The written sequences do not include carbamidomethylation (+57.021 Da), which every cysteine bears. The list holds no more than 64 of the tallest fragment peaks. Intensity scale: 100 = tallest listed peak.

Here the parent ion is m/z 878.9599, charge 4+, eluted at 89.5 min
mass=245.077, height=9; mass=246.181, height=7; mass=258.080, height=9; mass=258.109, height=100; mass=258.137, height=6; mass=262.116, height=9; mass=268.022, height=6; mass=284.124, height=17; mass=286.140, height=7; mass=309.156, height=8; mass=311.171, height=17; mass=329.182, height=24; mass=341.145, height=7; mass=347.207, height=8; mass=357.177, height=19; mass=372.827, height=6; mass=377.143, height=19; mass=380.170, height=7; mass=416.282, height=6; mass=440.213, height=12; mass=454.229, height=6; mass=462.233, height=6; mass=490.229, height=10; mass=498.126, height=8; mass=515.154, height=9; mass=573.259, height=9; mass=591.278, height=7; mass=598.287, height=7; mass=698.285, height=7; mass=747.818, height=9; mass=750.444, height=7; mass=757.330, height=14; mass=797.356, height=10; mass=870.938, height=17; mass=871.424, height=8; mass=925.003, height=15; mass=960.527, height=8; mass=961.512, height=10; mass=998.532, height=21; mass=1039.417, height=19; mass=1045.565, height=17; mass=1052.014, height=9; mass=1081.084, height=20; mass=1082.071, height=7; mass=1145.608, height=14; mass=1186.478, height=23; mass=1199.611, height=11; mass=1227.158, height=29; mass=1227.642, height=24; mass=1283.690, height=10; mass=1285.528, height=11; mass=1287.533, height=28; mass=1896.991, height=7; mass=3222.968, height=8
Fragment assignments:
y4 462.23
y16^2 925.00
y17^2 +A 960.53
y19^2 +GL 1045.57
y20^2 +A 1081.08
y21^2 +E 1145.61
y22^2 +Y 1227.16
y23^2 +I 1283.69
b3 +ADA 258.11
b4 +V 357.18
b5-H2O 440.21
a4 329.18
int. GGF 262.12
int. DAV 286.14
Matches:
* ADAVTLDGGFIYEAGLAPYKLRPVAAEVYGTER	fairly high, 90%
Modified residues: none
Chemical formula: C160H246N40O49
Theoretical neutral mass: 3511.7987 Da
Precursor mass error: +3.3 ppm
Species: Homo sapiens
Measured neutral mass: 3511.810 Da

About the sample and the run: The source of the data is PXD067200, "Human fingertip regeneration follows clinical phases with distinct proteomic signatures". Sampled organism(s): Homo sapiens. Cleaved with trypsin. Data were collected on Q Exactive HF.